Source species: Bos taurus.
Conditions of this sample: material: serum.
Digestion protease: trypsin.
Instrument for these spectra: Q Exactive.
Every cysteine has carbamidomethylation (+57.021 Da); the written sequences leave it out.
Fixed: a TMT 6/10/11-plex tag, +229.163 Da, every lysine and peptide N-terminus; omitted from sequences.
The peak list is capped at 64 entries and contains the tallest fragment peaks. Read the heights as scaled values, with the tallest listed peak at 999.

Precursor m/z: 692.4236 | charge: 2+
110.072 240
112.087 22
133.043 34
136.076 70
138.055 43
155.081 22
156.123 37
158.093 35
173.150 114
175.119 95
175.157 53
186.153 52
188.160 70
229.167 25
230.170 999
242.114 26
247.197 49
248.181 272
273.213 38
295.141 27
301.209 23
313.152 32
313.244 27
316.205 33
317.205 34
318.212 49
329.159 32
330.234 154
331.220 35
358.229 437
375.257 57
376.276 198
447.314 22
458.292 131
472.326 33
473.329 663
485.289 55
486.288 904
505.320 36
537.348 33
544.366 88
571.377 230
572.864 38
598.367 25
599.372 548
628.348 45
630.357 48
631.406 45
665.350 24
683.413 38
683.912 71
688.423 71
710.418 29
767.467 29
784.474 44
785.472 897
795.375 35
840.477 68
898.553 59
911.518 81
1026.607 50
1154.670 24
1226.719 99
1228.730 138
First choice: QQIPGSAPK (very high, 98%)
PTMs: only the fixed ones
Elemental formula: C56[13C]8H108N14[15N]2O17
Mass error: +2.8 ppm
Bonds covered: 8 of 8
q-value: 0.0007
Measured neutral mass: 1382.833 Da
Termini: one end was not made by the enzyme
Stretches of unproven order: none
Fragment assignments: y1 (376.28) | y2 (473.33) | y3 (544.37) | y4 (631.41) | y4²⁺ (316.21) | y5 (688.42) | y6 (785.47) | y7 (898.55) | y8 (1026.61) | b1 (358.23) | b2 (486.29) | b3 (599.37) | b6 (840.48) | b7 (911.52) | y6-H2O (767.47) | a1 (330.23) | a2 (458.29) | a3 (571.38) | precursor-H2O²⁺ (683.41) | precursor-NH3²⁺ (683.91) | PG internal (155.08) | PGS internal (242.11) | PGSA internal (313.15) | whole tag (230.17)